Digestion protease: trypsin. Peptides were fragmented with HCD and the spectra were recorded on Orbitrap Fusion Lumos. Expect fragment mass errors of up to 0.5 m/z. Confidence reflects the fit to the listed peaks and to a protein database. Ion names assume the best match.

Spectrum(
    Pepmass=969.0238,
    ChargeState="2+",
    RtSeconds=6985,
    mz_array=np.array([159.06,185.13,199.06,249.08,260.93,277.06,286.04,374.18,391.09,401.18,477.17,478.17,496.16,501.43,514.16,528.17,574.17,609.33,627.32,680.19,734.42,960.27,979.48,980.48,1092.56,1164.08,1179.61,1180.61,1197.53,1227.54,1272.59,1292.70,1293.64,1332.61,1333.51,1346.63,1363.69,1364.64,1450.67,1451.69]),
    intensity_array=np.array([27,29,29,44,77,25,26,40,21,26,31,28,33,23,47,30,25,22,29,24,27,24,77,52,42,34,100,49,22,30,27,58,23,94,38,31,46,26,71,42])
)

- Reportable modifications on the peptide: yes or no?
  No modifications to list.

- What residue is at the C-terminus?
  It is arginine (R).

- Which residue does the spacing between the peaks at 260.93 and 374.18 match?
  The gap comes to 113.25. The residue that fits is leucine or isoleucine (L/I), residue mass 113.08.

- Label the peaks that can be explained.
  496.16 -> y(4) | 609.33 -> y(5) | 680.19 -> y(6) | 979.48 -> y(9) | 1092.56 -> y(10) | 1179.61 -> y(11) | 1292.70 -> y(12) | 1363.69 -> y(13) | 1450.67 -> y(14) | 260.93 -> b(2) | 374.18 -> b(3) | 574.17 -> b(5) | 391.09 -> y(3)-H2O | 627.32 -> b(6)-H2O | 960.27 -> prec-H2O++ | 980.48 -> y(9) iso1 | 1180.61 -> y(11) iso1 | 1293.64 -> y(12) iso1 | 1364.64 -> y(13) iso1 | 1451.69 -> y(14) iso1

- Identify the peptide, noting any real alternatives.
  MELLSALSLGELALSFSR
Posterior probability: 99%
Could also be: none close